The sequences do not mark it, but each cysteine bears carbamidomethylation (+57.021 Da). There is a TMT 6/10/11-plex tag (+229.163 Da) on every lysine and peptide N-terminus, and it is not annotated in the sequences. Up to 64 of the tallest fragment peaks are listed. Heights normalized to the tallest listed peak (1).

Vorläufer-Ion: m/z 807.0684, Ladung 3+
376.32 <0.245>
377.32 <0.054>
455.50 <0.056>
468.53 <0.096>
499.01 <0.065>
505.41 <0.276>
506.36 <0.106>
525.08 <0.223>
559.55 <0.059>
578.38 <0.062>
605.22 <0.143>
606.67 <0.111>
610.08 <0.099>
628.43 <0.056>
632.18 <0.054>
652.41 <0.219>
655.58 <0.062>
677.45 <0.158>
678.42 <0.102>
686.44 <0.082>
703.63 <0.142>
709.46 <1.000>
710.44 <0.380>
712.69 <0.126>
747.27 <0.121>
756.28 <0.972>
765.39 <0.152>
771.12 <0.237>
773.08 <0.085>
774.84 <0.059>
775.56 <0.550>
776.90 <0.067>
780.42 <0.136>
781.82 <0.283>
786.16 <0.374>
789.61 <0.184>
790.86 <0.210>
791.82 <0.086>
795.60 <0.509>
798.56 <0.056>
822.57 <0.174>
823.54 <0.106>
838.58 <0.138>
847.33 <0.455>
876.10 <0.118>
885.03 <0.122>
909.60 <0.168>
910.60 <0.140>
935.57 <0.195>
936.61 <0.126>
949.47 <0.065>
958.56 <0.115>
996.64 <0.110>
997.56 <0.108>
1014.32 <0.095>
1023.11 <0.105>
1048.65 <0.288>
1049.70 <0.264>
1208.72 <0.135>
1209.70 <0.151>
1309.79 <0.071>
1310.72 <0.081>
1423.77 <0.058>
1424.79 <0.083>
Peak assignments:
mz,ion
376.32,y1
505.41,y2
652.41,y3
709.46,y4
822.57,y5
909.60,y6
455.50,y6^2
996.64,y7
499.01,y7^2
606.67,y9^2
686.44,y10^2
578.38,b4
677.45,b5
935.57,b7
1048.65,b8
1208.72,b9
605.22,b9^2
1309.79,b10
655.58,b10^2
1423.77,b11
712.69,b11^2
756.28,b12^2
798.56,y12-H2O^2
703.63,b11-H2O^2
847.33,b14-H2O^2
377.32,y1 iso1
506.36,y2 iso1
710.44,y4 iso1
823.54,y5 iso1
936.61,b7 iso1
Proposed peptides:
* GFGSVEELCTNSSLGM[+15.9949]EK - 0.99
Modifications: oxidation on M16 | Chemical formula: C96[13C]8H169N23[15N]2O36S2 | Calculated monoisotopic mass: 2418.1813 Da | Precursor error: +0.9 ppm | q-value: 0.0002 | Observed mass: 2418.183 Da | Residues whose order the peaks leave open: G1-S4

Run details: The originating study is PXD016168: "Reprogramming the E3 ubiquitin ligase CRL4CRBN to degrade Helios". The biological material was derived from Homo sapiens. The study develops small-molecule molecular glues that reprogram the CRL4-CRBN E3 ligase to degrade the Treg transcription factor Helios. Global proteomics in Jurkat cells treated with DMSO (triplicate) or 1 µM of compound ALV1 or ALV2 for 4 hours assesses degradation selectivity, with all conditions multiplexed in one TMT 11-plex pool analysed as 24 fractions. Sample details: run type: fraction series; strain: Jurkat; material: cells; health: T-cell acute lymphoblastic leukemia cell line; time: 4 hours; tmt channels: vehicle (DMSO) x3, ALV1 1 µM, ALV2 1 µM; fraction: 18. Proteins were subjected to digestion with trypsin. Acquisition: CID on Orbitrap Fusion Lumos. Fragment m/z values are accurate only to about 0.5.